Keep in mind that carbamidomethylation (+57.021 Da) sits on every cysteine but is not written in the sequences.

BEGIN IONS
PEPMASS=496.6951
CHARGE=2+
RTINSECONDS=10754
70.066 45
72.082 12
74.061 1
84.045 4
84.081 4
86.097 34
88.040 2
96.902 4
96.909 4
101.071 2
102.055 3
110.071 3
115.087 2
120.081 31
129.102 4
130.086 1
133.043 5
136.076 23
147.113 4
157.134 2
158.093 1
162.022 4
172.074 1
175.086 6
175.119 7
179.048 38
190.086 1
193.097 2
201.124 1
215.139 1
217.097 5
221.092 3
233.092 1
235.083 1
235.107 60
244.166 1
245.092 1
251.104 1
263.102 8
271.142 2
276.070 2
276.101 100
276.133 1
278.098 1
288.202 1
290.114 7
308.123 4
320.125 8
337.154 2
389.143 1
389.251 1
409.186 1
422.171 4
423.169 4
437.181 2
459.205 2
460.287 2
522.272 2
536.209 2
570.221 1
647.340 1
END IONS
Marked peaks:
276.10,y2
235.11,a2
70.07,Imm-P
179.05,y1
120.08,Imm-F
136.08,Imm-Y
263.10,b2
320.13,b3
290.11,int GYS-H2O
133.04,Imm-C(cam)
423.17,y3
308.12,int GYS
221.09,int GY
193.10,int GY-CO
88.04,a1
570.22,b5
233.09,int YS-H2O
245.09,b2-H2O
251.10,int YS
What it could be:
1) DFGYSFPC [0.95]
Mods: only the fixed ones
Chemical formula: C46H57N9O14S
Backbone bonds with an ion: 5 of 7
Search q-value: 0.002
Source protein: Photosystem I P700 chlorophyll a apoprotein A2 (psaB, A0A1U7J0P1)
Protein positions: 560-567
Measured neutral mass: 991.376 Da
Specificity: one end was not made by the enzyme
Order not fixed by the main ion series: D1-F2, Y4-S5

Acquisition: Source species: Phormidium sp. OSCR. The peptides come from proteins digested with trypsin. The mass spectrometer used was Q Exactive, with HCD as the fragmentation method.